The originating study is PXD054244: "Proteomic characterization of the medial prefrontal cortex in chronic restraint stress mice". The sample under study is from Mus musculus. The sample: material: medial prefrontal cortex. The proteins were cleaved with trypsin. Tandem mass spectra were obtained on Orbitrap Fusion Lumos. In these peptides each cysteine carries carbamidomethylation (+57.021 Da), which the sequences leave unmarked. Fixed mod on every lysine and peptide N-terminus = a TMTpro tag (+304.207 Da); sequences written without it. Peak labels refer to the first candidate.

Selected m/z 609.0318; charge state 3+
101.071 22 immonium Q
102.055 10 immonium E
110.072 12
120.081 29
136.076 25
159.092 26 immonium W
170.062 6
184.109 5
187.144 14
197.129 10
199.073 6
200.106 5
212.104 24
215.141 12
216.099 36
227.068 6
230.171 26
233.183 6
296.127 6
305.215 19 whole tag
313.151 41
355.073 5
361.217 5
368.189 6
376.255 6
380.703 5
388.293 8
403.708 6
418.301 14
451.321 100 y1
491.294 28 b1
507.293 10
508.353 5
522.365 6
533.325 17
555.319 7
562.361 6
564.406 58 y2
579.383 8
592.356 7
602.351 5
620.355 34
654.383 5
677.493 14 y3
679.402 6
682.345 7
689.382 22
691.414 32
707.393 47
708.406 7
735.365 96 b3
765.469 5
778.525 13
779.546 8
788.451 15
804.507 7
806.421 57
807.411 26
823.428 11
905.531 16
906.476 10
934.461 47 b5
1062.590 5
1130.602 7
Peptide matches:
1. WEDAQITLLK (confidence 99%)
Calculated monoisotopic mass: 1824.0642 Da
Precursor error: +5.1 ppm
Bonds covered: 6 of 9
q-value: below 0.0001
Taxon: Mus musculus